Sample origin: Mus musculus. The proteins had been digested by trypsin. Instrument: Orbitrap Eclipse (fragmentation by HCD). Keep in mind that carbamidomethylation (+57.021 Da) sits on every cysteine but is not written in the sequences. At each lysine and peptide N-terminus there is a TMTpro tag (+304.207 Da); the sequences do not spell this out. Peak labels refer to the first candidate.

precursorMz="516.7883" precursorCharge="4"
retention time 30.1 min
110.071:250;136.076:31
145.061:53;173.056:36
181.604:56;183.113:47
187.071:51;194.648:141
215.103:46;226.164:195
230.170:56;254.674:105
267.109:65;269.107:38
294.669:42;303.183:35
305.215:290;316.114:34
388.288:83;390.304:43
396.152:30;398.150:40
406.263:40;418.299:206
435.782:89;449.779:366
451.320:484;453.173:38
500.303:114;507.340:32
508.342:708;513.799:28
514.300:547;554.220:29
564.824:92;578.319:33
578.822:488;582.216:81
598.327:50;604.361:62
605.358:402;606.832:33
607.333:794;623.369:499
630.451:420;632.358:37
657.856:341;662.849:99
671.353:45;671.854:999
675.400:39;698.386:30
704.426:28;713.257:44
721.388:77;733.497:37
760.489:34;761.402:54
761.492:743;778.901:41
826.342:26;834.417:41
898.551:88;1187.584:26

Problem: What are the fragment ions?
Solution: y(1) = 451.320, y(1) 2+ = 226.164, y(2) = 508.342, y(2) 2+ = 254.674, y(3) = 623.369, b(1) = 418.299, b(3) = 630.451, b(4) = 761.492, b(5) = 898.551, b(5) 2+ = 449.779, b(6) 2+ = 514.300, b(7) 2+ = 578.822, b(8) 2+ = 607.333, b(9) 2+ = 671.854, b(10) 2+ = 721.388, b(11) 2+ = 778.901, y(3)-H2O = 605.358, y(3)-H2O 2+ = 303.183, y(4)-H2O = 704.426, b(8)-H2O 2+ = 598.327, b(9)-H2O 2+ = 662.849, a(1) = 390.304, a(4) = 733.497, DG-CO internal = 145.061, DG internal = 173.056, EG internal = 187.071, VD internal = 215.103, HE internal = 267.109, MH internal = 269.107, EEG internal = 316.114, HEE internal = 396.152, MHE internal = 398.150, HEEG internal = 453.173, immonium H = 110.071, tag ion = 305.215

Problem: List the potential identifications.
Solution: LVIMHEEGEVDGK
Est. probability: 0.99
Other possibilities: n/a